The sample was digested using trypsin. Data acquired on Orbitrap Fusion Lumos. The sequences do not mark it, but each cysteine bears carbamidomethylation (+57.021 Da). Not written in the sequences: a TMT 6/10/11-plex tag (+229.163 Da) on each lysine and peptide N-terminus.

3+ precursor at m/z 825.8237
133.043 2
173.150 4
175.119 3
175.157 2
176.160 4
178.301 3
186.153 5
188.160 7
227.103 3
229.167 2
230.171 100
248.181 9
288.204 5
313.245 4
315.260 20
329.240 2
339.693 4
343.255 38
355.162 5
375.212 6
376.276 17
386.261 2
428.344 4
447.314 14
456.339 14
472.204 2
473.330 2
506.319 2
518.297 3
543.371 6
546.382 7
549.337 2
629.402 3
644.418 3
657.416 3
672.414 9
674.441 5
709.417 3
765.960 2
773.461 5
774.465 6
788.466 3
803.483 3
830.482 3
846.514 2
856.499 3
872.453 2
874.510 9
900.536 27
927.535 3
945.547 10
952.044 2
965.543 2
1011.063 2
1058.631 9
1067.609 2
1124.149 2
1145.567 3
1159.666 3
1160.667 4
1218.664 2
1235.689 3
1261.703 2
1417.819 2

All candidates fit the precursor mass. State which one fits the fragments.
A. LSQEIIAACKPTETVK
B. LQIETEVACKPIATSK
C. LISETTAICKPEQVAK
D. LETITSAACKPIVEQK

(C)
How many b and y ions does each candidate match? 2 for A, 2 for B, 21 for C and 6 for D.

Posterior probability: 0.99
Interpreted peaks:
| m/z | ion |
|---|---|
| 133.043 | Imm-C(cam) |
| 227.103 | int. PE |
| 230.171 | tag ion |
| 315.260 | a1+ |
| 343.255 | b1+ |
| 355.162 | int. PEQ |
| 376.276 | y1+ |
| 428.344 | a2+ |
| 447.314 | y2+ |
| 456.339 | b2+ |
| 518.297 | int. CK |
| 543.371 | b3+ |
| 546.382 | y3+ |
| 629.402 | y7++ |
| 644.418 | a4+ |
| 657.416 | y4-NH3+ |
| 672.414 | b4+ |
| 674.441 | y4+ |
| 709.417 | y8++ |
| 765.960 | y9++ |
| 773.461 | b5+ |
| 788.466 | b10++ |
| 803.483 | y5+ |
| 846.514 | a6+ |
| 856.499 | b6-H2O+ |
| 874.510 | b6+ |
| 900.536 | y6+ |
| 927.535 | b7-H2O+ |
| 945.547 | b7+ |
| 965.543 | b13++ |
| 1058.631 | b8+ |
| 1218.664 | b9+ |
| 1417.819 | y8+ |